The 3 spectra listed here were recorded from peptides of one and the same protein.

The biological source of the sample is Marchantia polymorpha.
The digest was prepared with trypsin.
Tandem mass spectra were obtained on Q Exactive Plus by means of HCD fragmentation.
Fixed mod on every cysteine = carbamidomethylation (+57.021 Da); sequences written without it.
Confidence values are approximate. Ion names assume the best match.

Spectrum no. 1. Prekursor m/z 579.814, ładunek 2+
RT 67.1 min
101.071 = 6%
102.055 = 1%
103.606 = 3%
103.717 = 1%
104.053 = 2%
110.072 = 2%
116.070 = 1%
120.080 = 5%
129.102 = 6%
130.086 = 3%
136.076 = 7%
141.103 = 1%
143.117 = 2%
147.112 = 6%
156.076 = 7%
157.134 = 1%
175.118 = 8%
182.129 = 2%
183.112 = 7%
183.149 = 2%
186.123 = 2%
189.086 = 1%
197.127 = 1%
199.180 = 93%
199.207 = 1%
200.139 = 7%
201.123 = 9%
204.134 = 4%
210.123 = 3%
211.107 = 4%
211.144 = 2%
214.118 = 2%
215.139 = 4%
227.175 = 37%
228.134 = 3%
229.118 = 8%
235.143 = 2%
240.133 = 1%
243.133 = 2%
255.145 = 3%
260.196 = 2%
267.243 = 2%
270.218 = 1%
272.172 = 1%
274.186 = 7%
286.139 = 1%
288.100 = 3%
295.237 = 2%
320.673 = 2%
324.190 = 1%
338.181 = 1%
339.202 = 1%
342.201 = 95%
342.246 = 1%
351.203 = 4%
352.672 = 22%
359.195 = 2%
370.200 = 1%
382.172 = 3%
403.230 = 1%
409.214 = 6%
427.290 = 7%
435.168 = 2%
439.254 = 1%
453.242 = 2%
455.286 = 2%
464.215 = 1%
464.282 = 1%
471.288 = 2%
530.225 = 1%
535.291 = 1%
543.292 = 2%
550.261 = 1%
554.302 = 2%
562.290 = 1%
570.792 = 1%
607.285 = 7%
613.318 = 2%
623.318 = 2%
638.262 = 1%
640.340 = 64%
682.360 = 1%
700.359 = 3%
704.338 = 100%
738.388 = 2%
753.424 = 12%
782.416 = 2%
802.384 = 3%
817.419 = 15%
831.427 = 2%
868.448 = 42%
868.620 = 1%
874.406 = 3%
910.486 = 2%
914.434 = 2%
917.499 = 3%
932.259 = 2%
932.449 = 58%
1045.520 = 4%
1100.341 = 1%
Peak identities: 704.338 (y6); 342.201 (b3); 199.180 (a2); 640.340 (y6-CH4SO); 932.449 (y8); 868.448 (y8-CH4SO); 227.175 (b2); 352.672 (y6²⁺); 817.419 (y7); 753.424 (y7-CH4SO); 201.123 (int(ID-CO)); 229.118 (int(ID)); 175.118 (y1); 427.290 (a4); 607.285 (y5); 274.186 (y2); 409.214 (y7²⁺); 914.434 (y8-H2O); 455.286 (b4); 211.144 (int(LP)); 320.673 (y6-CH4SO²⁺); 183.149 (int(LP-CO)); 738.388 (b7-H2O); 104.053 (immonium M); 403.230 (y3); 102.055 (immonium E); 439.254 (int(IDLP)); 530.225 (int(PGM[Oxidation]EV)); 324.190 (b3-H2O); 550.261 (y4)
Possible peptides:
1) LIDLPGM[Oxidation]EVR (99%)

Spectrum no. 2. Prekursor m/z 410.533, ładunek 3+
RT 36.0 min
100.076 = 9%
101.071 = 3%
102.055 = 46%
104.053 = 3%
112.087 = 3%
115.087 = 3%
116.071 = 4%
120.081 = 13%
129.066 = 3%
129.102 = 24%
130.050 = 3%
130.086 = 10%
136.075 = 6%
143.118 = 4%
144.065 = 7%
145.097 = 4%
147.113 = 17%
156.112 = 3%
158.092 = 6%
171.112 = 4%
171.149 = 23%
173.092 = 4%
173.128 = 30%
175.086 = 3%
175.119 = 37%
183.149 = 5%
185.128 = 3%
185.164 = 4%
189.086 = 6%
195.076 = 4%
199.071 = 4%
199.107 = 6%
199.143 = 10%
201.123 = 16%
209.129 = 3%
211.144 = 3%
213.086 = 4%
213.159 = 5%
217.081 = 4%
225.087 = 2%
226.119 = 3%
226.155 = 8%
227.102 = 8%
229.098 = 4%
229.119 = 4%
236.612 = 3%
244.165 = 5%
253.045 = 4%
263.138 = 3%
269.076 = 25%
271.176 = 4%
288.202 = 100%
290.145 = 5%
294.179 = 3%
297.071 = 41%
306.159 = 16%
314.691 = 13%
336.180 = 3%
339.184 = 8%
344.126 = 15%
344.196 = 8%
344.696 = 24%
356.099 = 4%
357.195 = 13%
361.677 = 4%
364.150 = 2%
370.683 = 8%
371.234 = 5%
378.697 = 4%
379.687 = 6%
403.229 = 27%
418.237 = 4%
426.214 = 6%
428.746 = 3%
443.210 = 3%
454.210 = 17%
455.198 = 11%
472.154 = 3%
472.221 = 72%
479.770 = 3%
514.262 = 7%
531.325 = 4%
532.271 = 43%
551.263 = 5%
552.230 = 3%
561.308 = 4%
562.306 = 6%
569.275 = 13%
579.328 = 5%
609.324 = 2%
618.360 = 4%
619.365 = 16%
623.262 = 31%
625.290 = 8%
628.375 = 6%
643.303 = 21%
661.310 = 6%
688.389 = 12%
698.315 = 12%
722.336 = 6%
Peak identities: 288.202 (y2); 472.221 (b4); 102.055 (immonium E); 532.271 (y4); 175.119 (y1); 403.229 (y3); 643.303 (y5-H2O); 454.210 (b4-H2O); 201.123 (int(DL-CO)); 344.126 (int(PMD)); 569.275 (b5); 357.195 (b3); 698.315 (b6); 455.198 (b4-NH3); 226.155 (b2); 227.102 (int(PE)); 370.683 (y6-H2O²⁺); 339.184 (b3-H2O); 514.262 (y4-H2O); 661.310 (y5); 379.687 (y6²⁺); 158.092 (y1-NH3); 199.107 (int(PE-CO)); 551.263 (b5-H2O); 213.086 (int(DP)); 271.176 (y2-NH3); 229.119 (int(DL)); 229.098 (int(PM)); 236.612 (b4²⁺); 209.129 (b2-NH3); 104.053 (immonium M); 112.087 (immonium R-NH3)
Possible peptides:
1) KPMDPEEDLR (99%)

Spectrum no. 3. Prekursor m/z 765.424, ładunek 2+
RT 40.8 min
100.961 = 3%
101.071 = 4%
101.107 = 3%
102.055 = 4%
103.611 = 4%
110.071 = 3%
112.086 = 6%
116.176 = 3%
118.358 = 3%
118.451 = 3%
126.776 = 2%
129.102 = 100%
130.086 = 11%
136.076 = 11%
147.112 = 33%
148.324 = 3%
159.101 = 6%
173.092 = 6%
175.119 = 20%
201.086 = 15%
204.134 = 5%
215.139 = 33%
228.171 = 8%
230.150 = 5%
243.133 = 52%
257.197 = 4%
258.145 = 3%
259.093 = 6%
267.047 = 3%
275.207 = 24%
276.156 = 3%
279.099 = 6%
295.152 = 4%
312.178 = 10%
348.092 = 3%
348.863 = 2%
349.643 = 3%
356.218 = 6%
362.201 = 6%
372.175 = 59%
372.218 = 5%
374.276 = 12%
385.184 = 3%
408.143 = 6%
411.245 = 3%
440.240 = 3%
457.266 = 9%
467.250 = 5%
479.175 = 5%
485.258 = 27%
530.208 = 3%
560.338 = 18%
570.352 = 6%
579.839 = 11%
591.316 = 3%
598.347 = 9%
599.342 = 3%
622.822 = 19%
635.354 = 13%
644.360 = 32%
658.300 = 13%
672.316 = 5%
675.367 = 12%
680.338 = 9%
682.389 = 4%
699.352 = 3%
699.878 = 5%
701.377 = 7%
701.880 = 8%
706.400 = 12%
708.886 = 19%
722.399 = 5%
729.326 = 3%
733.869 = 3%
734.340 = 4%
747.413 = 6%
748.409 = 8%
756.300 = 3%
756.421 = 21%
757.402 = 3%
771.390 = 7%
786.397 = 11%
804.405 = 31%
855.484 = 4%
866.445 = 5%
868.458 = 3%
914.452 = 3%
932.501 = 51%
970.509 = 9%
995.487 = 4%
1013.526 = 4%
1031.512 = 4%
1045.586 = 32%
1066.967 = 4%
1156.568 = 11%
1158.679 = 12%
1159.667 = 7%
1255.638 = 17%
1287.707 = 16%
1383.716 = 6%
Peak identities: 129.102 (y1-H2O); 372.175 (b3); 243.133 (b2); 932.501 (y8); 147.112 (y1); 215.139 (a2); 1045.586 (y9); 644.360 (y11²⁺); 804.405 (y7); 485.258 (b4); 275.207 (y2); 756.421 (parent-H2O²⁺); 708.886 (y12²⁺); 560.338 (y5); 1255.638 (b11); 1287.707 (y11); 635.354 (y11-H2O²⁺); 374.276 (y3); 1158.679 (y10); 675.367 (y6); 579.839 (y10²⁺); 130.086 (y1-NH3); 786.397 (y7-H2O); 1156.568 (b10); 457.266 (a4); 970.509 (b8); 598.347 (b5); 228.171 (int(VK)); 1383.716 (b12); 570.352 (a5); 356.218 (int(ELL)); 259.093 (int(EE)); 699.878 (y12-H2O²⁺); 230.150 (int(KE-CO)); 467.250 (b4-H2O); 855.484 (b7); 102.055 (immonium E); 257.197 (y2-H2O); 101.107 (immonium K); 258.145 (int(KE))
Possible peptides:
1) IEELLKEDGEVKK (99%)

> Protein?
dynamin GTPase (AXG93_1838s1110, A0A176WGT2).

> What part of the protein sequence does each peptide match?
LIDLPGMEVR (141-150), KPMDPEEDLR (758-767), IEELLKEDGEVKK (820-832).

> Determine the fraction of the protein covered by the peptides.
Covered residues: 33/955 (3%).